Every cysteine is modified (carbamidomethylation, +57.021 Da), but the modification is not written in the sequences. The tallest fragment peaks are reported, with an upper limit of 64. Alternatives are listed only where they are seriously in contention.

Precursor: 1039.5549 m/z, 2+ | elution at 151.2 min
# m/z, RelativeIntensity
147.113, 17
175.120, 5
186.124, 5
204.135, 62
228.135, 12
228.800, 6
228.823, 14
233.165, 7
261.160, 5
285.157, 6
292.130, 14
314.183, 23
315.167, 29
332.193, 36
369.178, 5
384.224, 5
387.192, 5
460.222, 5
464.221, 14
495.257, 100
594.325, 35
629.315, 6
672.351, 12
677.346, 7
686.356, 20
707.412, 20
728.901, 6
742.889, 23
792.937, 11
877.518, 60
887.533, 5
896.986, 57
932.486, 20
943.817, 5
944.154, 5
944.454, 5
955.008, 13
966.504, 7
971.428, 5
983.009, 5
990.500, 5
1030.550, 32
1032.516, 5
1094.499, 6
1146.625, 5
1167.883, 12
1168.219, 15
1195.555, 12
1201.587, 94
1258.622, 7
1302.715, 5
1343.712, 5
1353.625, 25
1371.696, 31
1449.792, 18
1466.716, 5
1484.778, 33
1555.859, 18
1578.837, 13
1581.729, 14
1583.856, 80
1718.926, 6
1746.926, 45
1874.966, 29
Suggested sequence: IGDTIEFRGPN(+0.98)GLLVYQGK
Conf.: 98%
Not ruled out: nothing close
Modified residues: deamidation on N11
Monoisotopic mass: 2077.0844 Da
Error: +5.2 ppm
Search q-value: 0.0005
Species: Mus musculus
Observed mass: 2077.095 Da
Peak annotations:
147.113 → y1
186.124 → y2-H2O
204.135 → y2
292.130 → internal-YQ
314.183 → y3-H2O
315.167 → y3-NH3
332.193 → y3
369.178 → b4-H2O
387.192 → b4
495.257 → y4
594.325 → y5
629.315 → b6
677.346 → b13-H2O++
686.356 → b13++
707.412 → y6
742.889 → b14++
877.518 → y8
896.986 → y16++
932.486 → b8
966.504 → b18++
983.009 → y18++
1030.550 → precursor-H2O++
1146.625 → y11
1201.587 → b11
1258.622 → b12
1302.715 → y12
1371.696 → b13
1449.792 → y13
1484.778 → b14
1555.859 → a15
1578.837 → y14
1583.856 → b15
1718.926 → a16
1746.926 → b16
1874.966 → b17

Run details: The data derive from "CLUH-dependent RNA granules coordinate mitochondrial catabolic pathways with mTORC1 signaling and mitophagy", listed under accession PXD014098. organism=Mus musculus. The sample: material: primary hepatocytes; genotype: liver-specific Cluh knockout. The peptides come from proteins digested with trypsin. Mass spectrometer: Q Exactive. Fragmentation method: HCD.